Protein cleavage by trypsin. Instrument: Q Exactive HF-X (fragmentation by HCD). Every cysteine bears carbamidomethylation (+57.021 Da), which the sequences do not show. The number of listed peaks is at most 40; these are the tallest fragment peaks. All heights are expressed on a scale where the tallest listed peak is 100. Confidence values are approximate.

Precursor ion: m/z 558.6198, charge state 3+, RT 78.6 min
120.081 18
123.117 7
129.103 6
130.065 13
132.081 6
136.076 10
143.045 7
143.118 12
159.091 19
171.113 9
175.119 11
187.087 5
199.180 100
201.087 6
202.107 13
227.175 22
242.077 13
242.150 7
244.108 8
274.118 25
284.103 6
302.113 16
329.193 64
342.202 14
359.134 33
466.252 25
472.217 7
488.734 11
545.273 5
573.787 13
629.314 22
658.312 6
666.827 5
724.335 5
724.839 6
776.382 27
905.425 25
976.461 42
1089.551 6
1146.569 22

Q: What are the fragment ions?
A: 175.119: y_1, 329.193: y_3, 466.252: y_4, 629.314: y_5, 776.382: y_6, 905.425: y_7, 976.461: y_8, 488.734: y_8^2+, 1089.551: y_9, 545.273: y_9^2+, 1146.569: y_10, 573.787: y_10^2+, 666.827: y_11^2+, 724.335: y_12^2+, 227.175: b_2, 342.202: b_3, 658.312: y_11-17^2+, 199.180: a_2, 143.118: internal GL-28, 171.113: internal GL, 201.087: internal AE, 242.150: internal GLA, 244.108: internal WG, 274.118: internal DW-28, 302.113: internal DW, 359.134: internal DWG, 472.217: internal IDWG, 120.081: immonium F, 136.076: immonium Y, 159.091: immonium W, 724.839: y_12^2+ M+1

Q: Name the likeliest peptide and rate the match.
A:
- LIDWGLAEFYHPGR | 99%

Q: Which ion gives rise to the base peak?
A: Identity of m/z 199.180: a_2 - the first 2 residues (LI), charge 1+, minus CO.

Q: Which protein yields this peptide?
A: non-specific serine/threonine protein kinase (Esi_0174_0014, D8LGL7), residues 168 to 181.

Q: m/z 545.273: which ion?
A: The peak at m/z 545.273 is the ion y_9^2+, which here means the last 9 residues (LAEFYHPGR), charge 2+.

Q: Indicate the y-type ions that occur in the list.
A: y1, y3, y4, y5, y6, y7, y8, y9, y10, y11 and y12.